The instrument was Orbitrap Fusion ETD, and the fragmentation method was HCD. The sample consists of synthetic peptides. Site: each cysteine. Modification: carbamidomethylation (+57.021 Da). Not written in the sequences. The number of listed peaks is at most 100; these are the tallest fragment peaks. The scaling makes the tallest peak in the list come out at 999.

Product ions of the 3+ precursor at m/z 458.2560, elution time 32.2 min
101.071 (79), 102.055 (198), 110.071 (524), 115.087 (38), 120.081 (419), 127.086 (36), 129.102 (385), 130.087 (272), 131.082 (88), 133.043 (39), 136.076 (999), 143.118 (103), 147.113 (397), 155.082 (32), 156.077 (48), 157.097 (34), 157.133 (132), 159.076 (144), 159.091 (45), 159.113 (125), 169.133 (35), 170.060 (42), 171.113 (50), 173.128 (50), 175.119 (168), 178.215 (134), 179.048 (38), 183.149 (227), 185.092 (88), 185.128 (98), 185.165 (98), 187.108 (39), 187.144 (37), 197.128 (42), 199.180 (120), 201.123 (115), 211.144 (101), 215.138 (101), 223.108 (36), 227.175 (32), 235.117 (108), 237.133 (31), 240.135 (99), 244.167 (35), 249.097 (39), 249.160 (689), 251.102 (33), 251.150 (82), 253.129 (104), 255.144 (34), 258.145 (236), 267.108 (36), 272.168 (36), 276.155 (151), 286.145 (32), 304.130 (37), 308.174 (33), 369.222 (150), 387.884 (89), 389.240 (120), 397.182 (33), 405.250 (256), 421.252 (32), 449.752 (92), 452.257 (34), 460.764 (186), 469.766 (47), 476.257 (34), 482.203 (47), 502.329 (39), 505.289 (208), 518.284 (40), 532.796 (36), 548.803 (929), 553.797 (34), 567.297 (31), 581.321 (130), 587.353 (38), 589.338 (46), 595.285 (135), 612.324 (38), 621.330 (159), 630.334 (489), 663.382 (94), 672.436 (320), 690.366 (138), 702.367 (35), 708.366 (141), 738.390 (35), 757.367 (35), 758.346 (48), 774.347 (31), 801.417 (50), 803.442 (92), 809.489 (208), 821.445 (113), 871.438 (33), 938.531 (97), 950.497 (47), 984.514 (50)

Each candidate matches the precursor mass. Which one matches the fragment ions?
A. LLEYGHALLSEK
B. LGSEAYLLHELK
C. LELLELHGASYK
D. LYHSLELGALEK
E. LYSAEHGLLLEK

Option E: LYSAEHGLLLEK.

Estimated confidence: very strong
Ion assignments:
- imm. E, 102.055
- imm. H, 110.071
- y1-H2O, 129.102
- y1-NH3, 130.087
- internal-SA-CO, 131.082
- imm. Y, 136.076
- internal-GL-CO, 143.118
- y1, 147.113
- internal-SA, 159.076
- internal-GL, 171.113
- internal-LL-CO, 199.180
- internal-YS-CO, 223.108
- internal-LL, 227.175
- internal-EH-H2O, 249.097
- a2, 249.160
- internal-YS, 251.102
- y2-H2O, 258.145
- internal-EH, 267.108
- y2, 276.155
- internal-HGL, 308.174
- y3, 389.240
- y7^2, 405.250
- internal-HGLL, 421.252
- precursor-H2O^3, 452.257
- y8-H2O^2, 460.764
- y8^2, 469.766
- y4, 502.329
- y9^2, 505.289
- y10^2, 548.803
- y11-H2O^2, 621.330
- y11^2, 630.334
- y6, 672.436
- b7, 758.346
- y7, 809.489
- b8, 871.438
- y8, 938.531
- b9, 984.514